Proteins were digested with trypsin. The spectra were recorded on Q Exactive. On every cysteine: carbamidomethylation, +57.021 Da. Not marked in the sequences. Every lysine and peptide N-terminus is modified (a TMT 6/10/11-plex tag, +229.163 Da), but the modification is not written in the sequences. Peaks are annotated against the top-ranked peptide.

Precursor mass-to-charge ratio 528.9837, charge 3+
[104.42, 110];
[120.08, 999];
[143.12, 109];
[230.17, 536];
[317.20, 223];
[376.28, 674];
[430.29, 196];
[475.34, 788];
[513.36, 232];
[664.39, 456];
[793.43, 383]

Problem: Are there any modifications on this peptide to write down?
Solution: None.

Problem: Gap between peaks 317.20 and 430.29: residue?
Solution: Between the peaks lies a gap of 113.09, matching leucine or isoleucine (L/I), for which the residue mass is 113.08.

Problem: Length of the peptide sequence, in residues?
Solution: The peptide has 10 residues.

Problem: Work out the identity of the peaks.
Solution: y1 +K 376.28, y2 +V 475.34, b1 +S 317.20, b2 +L 430.29, b4 +FS 664.39, b5 +E 793.43, imm(F) 120.08, whole tag 230.17

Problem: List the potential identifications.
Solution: SLFSEFGIVK, 99%

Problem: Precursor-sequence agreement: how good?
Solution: Since the calculated m/z is 528.9849, the error works out to -2.3 ppm.

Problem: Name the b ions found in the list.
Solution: b1, b2, b4 and b5.

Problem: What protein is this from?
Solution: RNA binding motif protein 4.2 (rbm4.2, Q803F7), residues 20 to 29.

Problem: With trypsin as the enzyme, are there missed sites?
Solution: Zero missed sites.